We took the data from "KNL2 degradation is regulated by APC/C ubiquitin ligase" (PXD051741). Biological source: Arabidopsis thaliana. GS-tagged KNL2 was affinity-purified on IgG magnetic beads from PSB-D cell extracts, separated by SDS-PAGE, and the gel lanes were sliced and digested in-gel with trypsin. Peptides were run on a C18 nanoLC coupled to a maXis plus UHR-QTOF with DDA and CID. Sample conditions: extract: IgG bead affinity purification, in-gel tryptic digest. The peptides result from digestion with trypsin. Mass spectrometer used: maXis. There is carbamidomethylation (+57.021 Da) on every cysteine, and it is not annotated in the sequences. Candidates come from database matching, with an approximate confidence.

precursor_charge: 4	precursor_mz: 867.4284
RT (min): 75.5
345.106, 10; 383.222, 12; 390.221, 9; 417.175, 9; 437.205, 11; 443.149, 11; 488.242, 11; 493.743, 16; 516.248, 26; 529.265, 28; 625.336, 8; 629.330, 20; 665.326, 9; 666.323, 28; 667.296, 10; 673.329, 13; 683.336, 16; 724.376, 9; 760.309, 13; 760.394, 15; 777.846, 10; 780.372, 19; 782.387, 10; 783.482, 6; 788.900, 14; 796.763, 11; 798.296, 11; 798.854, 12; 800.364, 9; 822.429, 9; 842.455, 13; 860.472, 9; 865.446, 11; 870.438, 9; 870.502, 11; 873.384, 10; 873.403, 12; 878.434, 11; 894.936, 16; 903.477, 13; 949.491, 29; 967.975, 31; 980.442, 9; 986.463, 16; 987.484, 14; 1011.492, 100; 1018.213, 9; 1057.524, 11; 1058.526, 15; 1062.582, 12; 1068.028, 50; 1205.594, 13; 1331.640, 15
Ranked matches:
1. SENKDDALLAFQISFDLVENEHQAFLMSVR - good, 90%
PTMs: none; Monoisotopic mass: 3465.6875 Da; Precursor mass error: -0.9 ppm; Explained intensity: 45%; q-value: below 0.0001; Protein: 26S proteasome non-ATPase regulatory subunit 1 homolog (C24_LOCUS438, A0A5S9SMG8); Position in protein: 243-272; Neutral mass: 3465.684 Da
What each peak is: 1331.640 (y11), 666.323 (y11^2), 780.372 (y13^2), 967.975 (y16^2), 1011.492 (y17^2), 1068.028 (y18^2), 1205.594 (y20^2), 865.446 (y22^3), 760.309 (b7), 873.403 (b8), 437.205 (b8^2), 986.463 (b9), 493.743 (b9^2), 1057.524 (b10), 529.265 (b10^2)